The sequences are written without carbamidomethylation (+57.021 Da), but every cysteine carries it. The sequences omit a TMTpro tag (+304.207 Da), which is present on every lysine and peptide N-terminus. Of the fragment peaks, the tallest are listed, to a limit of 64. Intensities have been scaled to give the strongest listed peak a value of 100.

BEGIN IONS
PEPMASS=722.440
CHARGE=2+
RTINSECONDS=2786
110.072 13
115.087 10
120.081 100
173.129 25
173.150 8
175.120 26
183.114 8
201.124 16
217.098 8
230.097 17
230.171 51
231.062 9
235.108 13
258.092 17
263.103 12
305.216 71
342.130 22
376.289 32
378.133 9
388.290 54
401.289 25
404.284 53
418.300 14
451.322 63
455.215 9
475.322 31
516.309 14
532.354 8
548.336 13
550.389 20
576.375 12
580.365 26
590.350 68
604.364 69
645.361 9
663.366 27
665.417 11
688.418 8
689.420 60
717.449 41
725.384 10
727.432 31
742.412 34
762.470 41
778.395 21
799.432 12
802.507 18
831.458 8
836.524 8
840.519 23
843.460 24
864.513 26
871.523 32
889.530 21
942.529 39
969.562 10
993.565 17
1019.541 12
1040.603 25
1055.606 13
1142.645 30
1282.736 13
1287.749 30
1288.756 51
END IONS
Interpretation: VAELFEK
Match probability: 99%
Calculated monoisotopic mass: 1442.8630 Da
Matched intensity: 39%
Bond coverage: 6 of 6
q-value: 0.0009
From protein: Sorting nexin-5 (Snx5, Q9D8U8)
Location: 269-275
Precursor neutral mass: 1442.865 Da
Residues the ladder does not order: none
Fragment ions:
F immonium	120.081
tag ion	305.216
a(1)	376.289
b(1)	404.284
y(1)	451.322
b(2)	475.322
a(3)	576.375
y(2)	580.365
b(3)	604.364
b(4)	717.449
y(3)	727.432
a(5)	836.524
y(4)	840.519
b(5)	864.513
y(5)	969.562
b(6)	993.565
y(6)	1040.603

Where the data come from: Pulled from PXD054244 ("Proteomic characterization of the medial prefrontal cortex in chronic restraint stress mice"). organism=Mus musculus. Recorded for this sample: material: medial prefrontal cortex. Proteins were cut into peptides with trypsin. Instrument used: Orbitrap Fusion Lumos.